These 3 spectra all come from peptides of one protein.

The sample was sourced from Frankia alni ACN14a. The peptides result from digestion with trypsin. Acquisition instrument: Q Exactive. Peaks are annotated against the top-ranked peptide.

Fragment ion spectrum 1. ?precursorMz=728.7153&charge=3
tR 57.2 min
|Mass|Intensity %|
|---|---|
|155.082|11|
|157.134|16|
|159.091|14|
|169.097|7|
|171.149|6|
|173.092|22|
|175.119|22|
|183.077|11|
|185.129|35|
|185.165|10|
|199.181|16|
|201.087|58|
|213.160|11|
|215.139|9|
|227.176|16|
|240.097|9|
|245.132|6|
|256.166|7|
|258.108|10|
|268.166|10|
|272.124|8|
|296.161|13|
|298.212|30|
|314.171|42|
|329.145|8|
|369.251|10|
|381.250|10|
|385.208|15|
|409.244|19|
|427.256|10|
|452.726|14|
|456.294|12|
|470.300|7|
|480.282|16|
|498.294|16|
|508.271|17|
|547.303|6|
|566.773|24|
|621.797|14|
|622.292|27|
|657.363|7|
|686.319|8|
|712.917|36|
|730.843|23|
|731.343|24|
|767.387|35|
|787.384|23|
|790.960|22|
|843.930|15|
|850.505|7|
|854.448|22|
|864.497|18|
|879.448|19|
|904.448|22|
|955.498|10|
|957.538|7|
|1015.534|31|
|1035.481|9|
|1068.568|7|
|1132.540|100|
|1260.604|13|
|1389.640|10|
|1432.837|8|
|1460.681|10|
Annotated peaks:
- y9, 1132.540
- b2, 201.087
- b3, 314.171
- AL internal, 185.129
- y6, 767.387
- ALL internal, 298.212
- y10-NH3++, 622.292
- y9++, 566.773
- y12++ iso1, 731.343
- y13++, 787.384
- y12++, 730.843
- y7, 904.448
- y1, 175.119
- a2, 173.092
- b4-H2O, 409.244
- y15++, 879.448
- b5-H2O, 480.282
- b5, 498.294
- LL internal, 227.176
- AL-CO internal, 157.134
- LL-CO internal, 199.181
- y14++, 843.930
- y7++, 452.726
- y10, 1260.604
- b3-H2O, 296.161
- b2-H2O, 183.077
- ALLA internal, 369.251
- b4, 427.256
- y11, 1389.640
- y12, 1460.681
- EQ internal, 258.108
- y8, 1035.481
- EQ-H2O internal, 240.097
- AEQ internal, 329.145
- y11-H2O++, 686.319
- a5, 470.300
- y4, 547.303
- MI internal, 245.132
Peptide call: EALLALLAEQPMHGYQMIR, probability 0.99

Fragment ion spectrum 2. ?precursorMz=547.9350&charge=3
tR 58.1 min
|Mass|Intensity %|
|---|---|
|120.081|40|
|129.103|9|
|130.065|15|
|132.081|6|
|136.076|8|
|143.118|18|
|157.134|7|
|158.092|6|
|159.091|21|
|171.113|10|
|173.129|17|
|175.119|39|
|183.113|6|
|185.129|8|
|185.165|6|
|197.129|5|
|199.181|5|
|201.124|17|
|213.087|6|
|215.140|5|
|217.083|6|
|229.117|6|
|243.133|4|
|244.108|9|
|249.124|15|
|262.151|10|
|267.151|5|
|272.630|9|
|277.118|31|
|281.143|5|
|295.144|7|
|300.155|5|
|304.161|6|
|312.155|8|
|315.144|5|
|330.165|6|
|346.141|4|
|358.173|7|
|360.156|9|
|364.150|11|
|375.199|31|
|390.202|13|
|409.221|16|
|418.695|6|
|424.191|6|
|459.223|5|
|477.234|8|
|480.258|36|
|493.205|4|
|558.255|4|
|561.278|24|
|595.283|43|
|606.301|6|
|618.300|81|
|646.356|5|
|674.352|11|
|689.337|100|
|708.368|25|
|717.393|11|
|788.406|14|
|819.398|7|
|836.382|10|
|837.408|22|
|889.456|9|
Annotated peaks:
- y6, 689.337
- y5, 618.300
- F immonium, 120.081
- y1, 175.119
- EF internal, 277.118
- y3, 375.199
- y4, 561.278
- W immonium, 159.091
- VA-CO internal, 143.118
- a2, 173.129
- b2, 201.124
- EF-CO internal, 249.124
- y7, 788.406
- SEF internal, 364.150
- VA internal, 171.113
- b7-H2O, 836.382
- y8, 889.456
- y4-NH3++, 272.630
- GW internal, 244.108
- b3-H2O, 312.155
- b4, 477.234
- y3-NH3, 358.173
- FF internal, 295.144
- b3, 330.165
- y2, 304.161
- SE internal, 217.083
- b2-H2O, 183.113
- y1-NH3, 158.092
- FF-CO internal, 267.151
- AGW internal, 315.144
- y4++, 281.143
- b4-H2O, 459.223
- SEF-H2O internal, 346.141
Peptide call: LSEFFETVAGWAER, probability 0.99

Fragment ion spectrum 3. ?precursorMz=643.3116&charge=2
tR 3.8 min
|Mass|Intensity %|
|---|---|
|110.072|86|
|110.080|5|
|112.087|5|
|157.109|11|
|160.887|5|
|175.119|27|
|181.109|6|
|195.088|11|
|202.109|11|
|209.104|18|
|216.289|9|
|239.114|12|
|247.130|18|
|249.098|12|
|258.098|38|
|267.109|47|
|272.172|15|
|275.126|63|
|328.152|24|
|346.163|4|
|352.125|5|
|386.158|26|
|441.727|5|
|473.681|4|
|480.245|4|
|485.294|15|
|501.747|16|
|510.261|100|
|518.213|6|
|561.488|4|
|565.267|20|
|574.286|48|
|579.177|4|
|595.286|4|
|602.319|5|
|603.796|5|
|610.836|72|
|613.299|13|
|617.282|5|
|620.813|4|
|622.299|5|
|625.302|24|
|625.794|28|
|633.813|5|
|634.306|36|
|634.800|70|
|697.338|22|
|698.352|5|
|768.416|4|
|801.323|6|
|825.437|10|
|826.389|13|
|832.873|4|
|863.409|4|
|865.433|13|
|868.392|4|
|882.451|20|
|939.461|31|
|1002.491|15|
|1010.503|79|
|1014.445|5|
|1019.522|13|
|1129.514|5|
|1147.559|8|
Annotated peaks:
- y10++, 510.261
- H immonium, 110.072
- prec-NH3++, 634.800
- b2, 267.109
- prec-H2O++, 634.306
- y1, 175.119
- b3-H2O, 386.158
- y9, 882.451
- y10-NH3++, 501.747
- y2, 272.172
- y4, 485.294
- y10-NH3, 1002.491
- y10, 1019.522
- y9-NH3, 865.433
- b2-H2O, 249.098
- a2, 239.114
- y1-H2O, 157.109
- HG internal, 195.088
- y8, 825.437
- b8, 801.323
- b5, 518.213
- R-NH3 immonium, 112.087
- b10, 1014.445
- y9++, 441.727
- y7, 768.416
Peptide call: HEHGGPGEGRPR, probability 0.99

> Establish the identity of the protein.
PadR-like family Transcriptional regulator (FRAAL1119, Q0RRN4).

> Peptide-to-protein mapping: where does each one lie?
LSEFFETVAGWAER (34-47), HEHGGPGEGRPR (76-87), EALLALLAEQPMHGYQMIR (134-152).

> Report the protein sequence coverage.
45 of 313 amino acid residues (14%).